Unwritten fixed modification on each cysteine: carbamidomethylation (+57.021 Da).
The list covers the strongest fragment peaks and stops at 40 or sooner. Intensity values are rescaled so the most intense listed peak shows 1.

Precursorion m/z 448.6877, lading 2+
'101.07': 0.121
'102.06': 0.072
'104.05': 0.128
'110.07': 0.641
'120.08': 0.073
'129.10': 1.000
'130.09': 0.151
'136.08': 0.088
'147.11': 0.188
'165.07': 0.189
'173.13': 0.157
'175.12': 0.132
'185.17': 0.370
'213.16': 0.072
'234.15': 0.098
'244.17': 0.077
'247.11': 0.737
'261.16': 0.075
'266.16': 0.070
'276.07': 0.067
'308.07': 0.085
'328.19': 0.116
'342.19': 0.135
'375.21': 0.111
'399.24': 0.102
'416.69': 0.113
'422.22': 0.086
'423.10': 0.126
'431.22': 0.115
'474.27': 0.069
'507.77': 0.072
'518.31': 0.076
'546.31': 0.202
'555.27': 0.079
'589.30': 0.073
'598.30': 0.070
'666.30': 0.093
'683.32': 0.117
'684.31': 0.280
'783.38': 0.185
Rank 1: M(+15.99)CDVKPM
Estimated confidence: firm
PTMs: oxidation on M1; Elemental formula: C35H61N9O12S3; Calculated mass: 895.3602 Da; Precursor error: +0.7 ppm; Explained intensity: 23%; Bond coverage: 4 of 6; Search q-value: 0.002; Neutral mass: 895.361 Da
Interpreted peaks: imm(M) at 104.05, y2 at 247.11, b2 at 308.07, y3 at 375.21, precursor-64^2 at 416.69, b3 at 423.10, y4 at 474.27, y5 at 589.30, b6-64 at 683.32

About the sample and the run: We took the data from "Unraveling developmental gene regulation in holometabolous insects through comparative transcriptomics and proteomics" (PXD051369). The analysed material came from Bombyx mori. Conditions of this sample: material: whole animal; time: pupa, day 3 post-pupation; stage: pupa. enzyme=trypsin. Fragmentation by HCD; spectra measured on Orbitrap Exploris 480.